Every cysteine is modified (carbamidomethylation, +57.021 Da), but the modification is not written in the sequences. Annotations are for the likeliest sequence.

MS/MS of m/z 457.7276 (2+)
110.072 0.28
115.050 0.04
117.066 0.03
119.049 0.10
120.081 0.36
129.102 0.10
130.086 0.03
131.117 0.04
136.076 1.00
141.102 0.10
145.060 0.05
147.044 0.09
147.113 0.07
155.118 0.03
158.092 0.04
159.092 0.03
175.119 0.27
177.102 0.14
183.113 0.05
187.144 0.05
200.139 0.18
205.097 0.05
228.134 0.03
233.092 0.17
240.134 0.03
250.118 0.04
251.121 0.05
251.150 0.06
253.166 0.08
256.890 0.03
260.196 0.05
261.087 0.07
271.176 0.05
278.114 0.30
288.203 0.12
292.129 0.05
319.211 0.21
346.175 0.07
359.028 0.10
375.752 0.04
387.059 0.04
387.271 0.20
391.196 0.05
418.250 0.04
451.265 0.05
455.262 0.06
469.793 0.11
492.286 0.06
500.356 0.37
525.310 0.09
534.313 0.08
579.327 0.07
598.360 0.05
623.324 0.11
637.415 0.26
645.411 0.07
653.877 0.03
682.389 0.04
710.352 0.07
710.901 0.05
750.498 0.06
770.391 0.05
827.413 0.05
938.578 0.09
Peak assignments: {"a2": 117.07, "F immonium": 120.08, "y1-H2O": 129.10, "y1-NH3": 130.09, "b2": 145.06, "y1": 147.11, "y2": 260.20, "b3": 292.13, "y4": 492.29, "y5": 623.32, "y6": 770.39, "y7": 827.41}
Possible peptides:
  SGFMMTLK (prob. 0.90)
Molecular formula: C40H67N9O11S2
Precursor mass error: +0.5 ppm
Intensity explained: 15%
Bonds covered: 6 of 7
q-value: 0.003
Taxon: Phaffia rhodozyma
Measured neutral mass: 913.441 Da
Specificity: one end was not made by the enzyme
Order not fixed by the main ion series: M5-T6

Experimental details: The sample was sourced from Phaffia rhodozyma. Recorded for this sample: strain: CBS 6938; material: cells; time: 12 h culture; extract: K-ε-GG ubiquitin remnant peptide enrichment. Proteolysis was carried out with trypsin. Measured on Q Exactive HF-X (HCD).